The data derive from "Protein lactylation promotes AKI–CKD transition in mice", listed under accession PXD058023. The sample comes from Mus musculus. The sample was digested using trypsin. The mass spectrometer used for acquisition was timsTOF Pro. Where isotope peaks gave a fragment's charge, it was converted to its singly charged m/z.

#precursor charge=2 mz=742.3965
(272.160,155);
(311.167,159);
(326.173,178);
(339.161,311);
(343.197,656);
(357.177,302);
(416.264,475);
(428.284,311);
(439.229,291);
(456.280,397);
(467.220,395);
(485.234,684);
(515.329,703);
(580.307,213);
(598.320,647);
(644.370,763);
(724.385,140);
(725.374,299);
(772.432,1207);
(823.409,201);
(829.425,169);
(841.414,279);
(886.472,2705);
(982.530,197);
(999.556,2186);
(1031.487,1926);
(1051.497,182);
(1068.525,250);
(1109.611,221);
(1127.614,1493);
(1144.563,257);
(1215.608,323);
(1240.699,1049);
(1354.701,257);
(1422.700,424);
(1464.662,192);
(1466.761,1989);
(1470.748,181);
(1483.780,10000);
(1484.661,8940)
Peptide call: ENLQLNQEVGAIR - 99%
Formula: C62H106N20O22; Error: -0.4 ppm; Backbone bonds with an ion: 8 of 12; Protein: N-acetyltaurine hydrolase (Pter, Q60866); Protein's organism: Mus musculus; Measured neutral mass: 1482.778 Da; Order taken from the database: E1-N2, G10-R13
What each peak is: 339.161 (b3-H2O); 357.177 (b3); 416.264 (y4); 467.220 (b4-H2O); 485.234 (b4); 515.329 (y5); 580.307 (b5-H2O); 598.320 (b5); 644.370 (y6); 772.432 (y7); 886.472 (y8); 982.530 (y9-NH3); 999.556 (y9); 1051.497 (b9-NH3); 1068.525 (b9); 1109.611 (y10-H2O); 1127.614 (y10); 1240.699 (y11); 1483.780 (precursor)